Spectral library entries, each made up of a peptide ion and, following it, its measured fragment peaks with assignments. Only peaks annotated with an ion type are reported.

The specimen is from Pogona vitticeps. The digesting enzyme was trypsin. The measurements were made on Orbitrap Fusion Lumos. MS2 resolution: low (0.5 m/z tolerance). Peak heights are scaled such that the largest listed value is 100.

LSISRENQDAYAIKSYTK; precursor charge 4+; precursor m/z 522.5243
m/z: 173.2 | I: 18 <a2>
m/z: 201.2 | I: 11 <b2>
m/z: 405.8 | I: 9 <y7 2+>
m/z: 487.4 | I: 19 <y8 2+>
m/z: 498.4 | I: 16 <y4>
m/z: 563.1 | I: 10 <y14 3+>
m/z: 580.2 | I: 9 <y10 2+>
m/z: 592.4 | I: 35 <y15 3+>
m/z: 626.3 | I: 20 <y5>
m/z: 629.9 | I: 56 <y16 3+>
m/z: 630.5 | I: 25 <b11-H2O 2+>
m/z: 644.4 | I: 9 <y11 2+>
m/z: 658.9 | I: 100 <y17 3+>
m/z: 739.5 | I: 21 <y6>
m/z: 810.5 | I: 31 <y7>
m/z: 887.7 | I: 18 <y15 2+>
m/z: 973.6 | I: 23 <y8>
Confidence: 0.99